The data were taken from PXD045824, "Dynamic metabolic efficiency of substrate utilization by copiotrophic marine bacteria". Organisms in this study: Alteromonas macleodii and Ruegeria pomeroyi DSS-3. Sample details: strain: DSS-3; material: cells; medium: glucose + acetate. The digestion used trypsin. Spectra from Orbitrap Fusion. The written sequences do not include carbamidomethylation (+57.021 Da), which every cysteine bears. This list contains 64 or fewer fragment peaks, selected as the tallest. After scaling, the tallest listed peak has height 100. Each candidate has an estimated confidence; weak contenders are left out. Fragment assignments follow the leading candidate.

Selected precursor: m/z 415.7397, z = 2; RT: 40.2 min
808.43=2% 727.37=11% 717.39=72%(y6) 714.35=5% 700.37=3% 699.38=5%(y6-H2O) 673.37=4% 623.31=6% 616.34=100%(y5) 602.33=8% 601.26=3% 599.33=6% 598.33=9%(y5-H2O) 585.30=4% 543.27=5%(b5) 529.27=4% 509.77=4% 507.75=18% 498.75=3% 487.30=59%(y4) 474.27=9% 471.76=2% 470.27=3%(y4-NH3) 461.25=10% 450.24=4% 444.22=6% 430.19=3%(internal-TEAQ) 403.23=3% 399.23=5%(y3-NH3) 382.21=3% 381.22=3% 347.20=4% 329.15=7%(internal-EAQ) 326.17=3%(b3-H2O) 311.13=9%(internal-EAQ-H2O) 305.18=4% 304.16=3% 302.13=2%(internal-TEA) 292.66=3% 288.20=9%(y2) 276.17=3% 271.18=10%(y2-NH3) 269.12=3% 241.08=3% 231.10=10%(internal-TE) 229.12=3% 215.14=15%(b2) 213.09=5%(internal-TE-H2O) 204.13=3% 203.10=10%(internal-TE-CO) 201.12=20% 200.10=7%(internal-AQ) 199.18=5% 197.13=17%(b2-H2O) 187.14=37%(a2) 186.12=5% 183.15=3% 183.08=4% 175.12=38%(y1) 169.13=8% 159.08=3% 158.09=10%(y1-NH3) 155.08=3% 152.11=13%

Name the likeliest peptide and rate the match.
LTEAQIR (0.99)